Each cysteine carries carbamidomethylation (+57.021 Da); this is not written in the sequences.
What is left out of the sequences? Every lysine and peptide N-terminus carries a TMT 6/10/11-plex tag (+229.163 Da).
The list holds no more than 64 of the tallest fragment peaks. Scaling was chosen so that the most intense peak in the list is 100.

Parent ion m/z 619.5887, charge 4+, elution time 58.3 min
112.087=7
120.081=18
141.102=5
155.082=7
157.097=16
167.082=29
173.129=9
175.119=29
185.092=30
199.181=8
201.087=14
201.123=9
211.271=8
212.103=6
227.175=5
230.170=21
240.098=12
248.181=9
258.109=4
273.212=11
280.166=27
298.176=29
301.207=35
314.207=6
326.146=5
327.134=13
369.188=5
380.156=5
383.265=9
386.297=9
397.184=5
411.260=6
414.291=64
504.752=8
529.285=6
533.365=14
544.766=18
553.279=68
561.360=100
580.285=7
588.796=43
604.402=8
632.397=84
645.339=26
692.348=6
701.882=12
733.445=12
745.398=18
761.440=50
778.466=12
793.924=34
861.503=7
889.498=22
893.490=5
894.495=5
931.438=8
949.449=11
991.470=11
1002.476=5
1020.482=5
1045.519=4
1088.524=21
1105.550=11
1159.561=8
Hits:
1. ALFAEQPSLIAPGGNAYTNRR | secure, 99%
PTMs: only the fixed ones
Explained intensity: 91%
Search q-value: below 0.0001
Protein: C-phycocyanin beta subunit (cpcB1, P06539)
Protein positions: 59-79
Measured neutral mass: 2474.326 Da
Order taken from the database: G13-R20
Explained peaks:
b3+	561.360
b4+	632.397
y10++	553.279
b2+	414.291
b5+	761.440
y11++	588.796
b1+	301.207
y15++	793.924
internal-PS	185.092
internal-PS-H2O	167.082
y1+	175.119
internal-PSL	298.176
internal-PSL-H2O	280.166
y12++	645.339
b6+	889.498
intact tag	230.170
y10-NH3+	1088.524
y10-NH3++	544.766
y14++	745.398
F immonium	120.081
internal-PS-CO	157.097
a3+	533.365
internal-AE	201.087
a5+	733.445
y13++	701.882
internal-EQ-H2O	240.098
y10+	1105.550
a1+	273.212
y9-NH3+	991.470
a2+	386.297
internal-SL-CO	173.129
internal-SL	201.123
y9++	504.752
a4+	604.402
y11-NH3+	1159.561
internal-LI-CO	199.181
R-NH3 immonium	112.087
y11-NH3++	580.285
internal-PG	155.082
a6+	861.503
y5-NH3+	692.348
y4-NH3+	529.285
internal-PGG	212.103
internal-SLI	314.207
internal-PSLI	411.260
internal-LI	227.175
internal-PGGN	326.146
y10+++	369.188
internal-PGGNA	397.184
internal-EQ	258.109

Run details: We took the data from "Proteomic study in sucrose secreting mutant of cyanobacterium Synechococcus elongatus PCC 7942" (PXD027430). Sample organism: Synechococcus elongatus PCC 7942 = FACHB-805. Sample details: strain: PCC 7942. Protease: trypsin. The measurements were made on Q Exactive HF.